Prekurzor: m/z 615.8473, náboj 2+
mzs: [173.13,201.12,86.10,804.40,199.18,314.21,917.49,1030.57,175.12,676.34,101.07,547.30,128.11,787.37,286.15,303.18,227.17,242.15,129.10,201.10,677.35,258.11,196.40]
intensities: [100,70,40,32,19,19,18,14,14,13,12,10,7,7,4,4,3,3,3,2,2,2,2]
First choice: TVLIQEMIQR
Chance of being right: 99%
Modified residues: none | Chemical formula: C53H95N15O16S | Theoretical neutral mass: 1229.6802 Da | Precursor error: -0.1 ppm | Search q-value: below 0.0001 | Observed mass: 1229.680 Da | Residues the ladder does not order: T1-V2, M7-I8
What each peak is:
y_1+: 175.12
y_2+: 303.18
y_4+: 547.30
y_5+: 676.34
y_6+: 804.40
y_7+: 917.49
y_8+: 1030.57
b_2+: 201.12
b_3+: 314.21
y_2-NH3+: 286.15
y_6-NH3+: 787.37
a_2+: 173.13
int LI-CO: 199.18
int LI: 227.17
int IQ: 242.15
int QE: 258.11
imm. L/I: 86.10
imm. Q: 101.07

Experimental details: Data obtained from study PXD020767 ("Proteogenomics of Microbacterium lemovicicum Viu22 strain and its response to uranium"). The sample was sourced from Microbacterium sp. LEw-1055. The sample: strain: Viu22. The sample was digested using trypsin. Measurements were performed with Q Exactive HF as the instrument.